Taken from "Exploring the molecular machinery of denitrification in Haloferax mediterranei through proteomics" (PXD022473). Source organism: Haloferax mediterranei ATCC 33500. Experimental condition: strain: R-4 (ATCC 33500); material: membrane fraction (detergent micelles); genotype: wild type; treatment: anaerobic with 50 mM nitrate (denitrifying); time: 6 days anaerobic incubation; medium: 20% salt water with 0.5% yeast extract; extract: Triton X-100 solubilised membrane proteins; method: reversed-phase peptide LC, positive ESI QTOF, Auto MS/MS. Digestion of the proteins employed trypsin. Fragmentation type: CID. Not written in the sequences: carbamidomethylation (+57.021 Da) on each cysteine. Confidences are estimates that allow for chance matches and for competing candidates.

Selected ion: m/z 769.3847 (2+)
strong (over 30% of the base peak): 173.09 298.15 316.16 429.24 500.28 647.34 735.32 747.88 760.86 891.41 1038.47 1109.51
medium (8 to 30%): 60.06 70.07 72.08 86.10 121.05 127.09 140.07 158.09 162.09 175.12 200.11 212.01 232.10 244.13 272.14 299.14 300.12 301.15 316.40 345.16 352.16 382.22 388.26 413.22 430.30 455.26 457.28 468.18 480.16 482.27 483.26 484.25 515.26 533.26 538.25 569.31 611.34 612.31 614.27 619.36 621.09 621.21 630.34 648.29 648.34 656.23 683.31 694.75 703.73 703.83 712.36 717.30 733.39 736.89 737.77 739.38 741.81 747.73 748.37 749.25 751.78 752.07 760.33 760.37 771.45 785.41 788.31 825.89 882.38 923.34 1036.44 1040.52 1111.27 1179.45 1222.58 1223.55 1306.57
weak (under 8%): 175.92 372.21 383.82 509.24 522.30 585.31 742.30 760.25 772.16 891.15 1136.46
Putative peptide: [Carbamyl]-GSKLAFGVSDTEAGR [50%]; or GSK[Carbamyl]LAFGVSDTEAGR [40%]
These differ only in where the modification sits.
Protein: Molybdopterin oxidoreductase (moz, I3R6P0)
Precursor neutral mass: 1536.755 Da
Peaks accounted for, assuming the first: 175.12 y1 | 533.26 y5 | 648.29 y6 | 735.32 y7 | 891.41 y9 | 1038.47 y10 | 1109.51 y11 | 1222.58 y12 | 316.16 b3 | 429.24 b4 | 500.28 b5 | 647.34 b6 | 158.09 y1-NH3 | 515.26 y5-H2O | 717.30 y7-H2O | 298.15 b3-H2O | 299.14 b3-NH3 | 482.27 b5-H2O | 483.26 b5-NH3 | 785.41 b8-H2O | 760.37 prec-H2O^2 | 760.86 prec-NH3^2 | 244.13 internal GVS | 72.08 V immonium | 86.10 L/I immonium